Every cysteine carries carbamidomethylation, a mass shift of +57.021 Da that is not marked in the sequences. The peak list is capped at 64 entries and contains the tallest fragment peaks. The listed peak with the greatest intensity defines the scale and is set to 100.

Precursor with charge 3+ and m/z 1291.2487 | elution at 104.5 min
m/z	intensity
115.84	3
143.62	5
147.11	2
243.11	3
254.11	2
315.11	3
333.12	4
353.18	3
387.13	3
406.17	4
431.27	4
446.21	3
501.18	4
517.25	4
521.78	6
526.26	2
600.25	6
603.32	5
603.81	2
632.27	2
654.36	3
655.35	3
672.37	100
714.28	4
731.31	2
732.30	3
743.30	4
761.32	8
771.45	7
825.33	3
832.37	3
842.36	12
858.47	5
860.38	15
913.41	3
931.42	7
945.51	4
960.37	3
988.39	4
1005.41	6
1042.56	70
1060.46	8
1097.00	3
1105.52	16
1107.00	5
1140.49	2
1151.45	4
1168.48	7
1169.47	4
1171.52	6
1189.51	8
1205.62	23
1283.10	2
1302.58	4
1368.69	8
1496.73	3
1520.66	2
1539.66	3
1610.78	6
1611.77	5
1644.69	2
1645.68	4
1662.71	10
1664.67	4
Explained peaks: 147.11: y1, 431.27: y4, 672.37: y7, 771.45: y8, 858.47: y9, 945.51: y10, 1042.56: y11, 521.78: y11^2, 1205.62: y12, 603.32: y12^2, 1368.69: y13, 1496.73: y14, 1610.78: y15, 1105.52: y20^2, 333.12: b3, 446.21: b4, 517.25: b5, 632.27: b6, 761.32: b7, 860.38: b8, 931.42: b9, 1060.46: b10, 1189.51: b11, 1302.58: b12, 1662.71: b15, 654.36: y7-H2O, 655.35: y7-NH3, 1097.00: y20-NH3^2, 315.11: b3-H2O, 743.30: b7-H2O, 913.41: b9-H2O, 1644.69: b15-H2O, 1645.68: b15-NH3, 243.11: NQ internal, 387.13: PCE internal, 406.17: NQY internal, 501.18: PCEN internal, 526.26: PGSGNL internal, 600.25: PCENV internal
First choice: ATCLADEVAEEIDNMPCENVNQYYPSSVPGSGNLK (secure)
Modifications: only the fixed ones
Intensity explained: 80%
Bond coverage: 22 of 34
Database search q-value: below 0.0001

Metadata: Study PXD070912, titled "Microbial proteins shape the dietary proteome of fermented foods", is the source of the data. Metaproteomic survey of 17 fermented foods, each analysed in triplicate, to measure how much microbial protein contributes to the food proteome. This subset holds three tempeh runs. The sample: material: tempeh; extract: SDS lysate, S-Trap tryptic peptides. Proteolysis was carried out with trypsin. Fragmentation: HCD; instrument: Orbitrap Exploris 480.